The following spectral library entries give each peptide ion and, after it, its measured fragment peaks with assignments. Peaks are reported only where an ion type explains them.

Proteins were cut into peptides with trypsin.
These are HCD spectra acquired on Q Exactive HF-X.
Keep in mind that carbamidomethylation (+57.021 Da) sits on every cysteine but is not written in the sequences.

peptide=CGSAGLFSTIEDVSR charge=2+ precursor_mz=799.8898
120.082 173 F immonium
133.045 175 a1
175.122 167 y1
215.142 115 int(TI)
216.100 103 int(GSA)
218.062 263 b2
245.081 60 int(ED)
262.152 108 y2
287.085 236 b3-H2O
305.096 470 b3
358.123 199 b4-H2O
361.224 196 y3
376.133 84 b4
415.148 75 b5-H2O
433.154 100 b5
476.251 169 y4
518.245 154 a6
546.242 111 b6
605.296 170 y5
718.384 167 y6
790.881 97 parent-H2O^2
819.430 251 y7
906.464 702 y8
1053.534 999 y9
1166.615 219 y10
1223.642 569 y11
1294.681 218 y12
1381.716 87 y13
Posterior probability: 99%

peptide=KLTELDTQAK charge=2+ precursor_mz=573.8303
101.109 30 a1
102.057 35 E immonium
129.104 999 y1-H2O
130.089 54 y1-NH3
147.115 94 y1
201.126 142 y2-NH3
218.154 37 y2
242.191 39 b2
447.264 55 y4
564.816 69 parent-H2O^2
565.313 83 parent-NH3^2
675.368 32 y6
804.421 47 y7
905.468 196 y8
1018.556 83 y9
Posterior probability: 99%

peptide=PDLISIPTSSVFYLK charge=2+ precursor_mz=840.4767
120.082 138 F immonium
129.104 125 y1-H2O
136.078 89 Y immonium
147.115 90 y1
185.095 84 a2
213.090 545 b2
229.121 51 int(DL)
298.180 97 a3
326.175 972 b3
411.267 210 a4
423.268 55 y3
439.261 202 b4
498.300 55 a5
508.283 353 b5-H2O
526.294 161 b5
570.337 139 y4
621.369 117 b6-H2O
831.469 119 parent-H2O^2
1041.575 999 y9
1154.667 116 y10
1241.693 310 y11
1354.785 78 y12
Posterior probability: 99%

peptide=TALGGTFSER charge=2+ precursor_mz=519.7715
120.082 56 F immonium
145.099 585 a2
157.136 121 int(AL-CO)
171.115 77 int(LG)
173.094 638 b2
175.121 147 y1
185.131 58 int(AL)
228.138 61 int(LGG)
286.179 47 b3
391.201 58 y3
424.722 44 y8-H2O^2
433.727 41 y8^2
538.270 97 y4
639.316 72 y5
696.340 231 y6
735.351 81 y7-H2O
753.363 999 y7
866.448 507 y8
Posterior probability: 99%

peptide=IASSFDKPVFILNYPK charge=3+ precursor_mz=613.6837
120.082 602 F immonium
129.104 814 y1-H2O
130.088 208 y1-NH3
136.078 363 Y immonium
147.115 490 y1
157.136 999 a2
185.131 764 b2
244.168 691 y2
521.278 206 y4
747.448 173 y6
827.956 521 y14^2
863.473 394 y15^2
894.516 207 y7
1090.644 763 y9
Posterior probability: 99%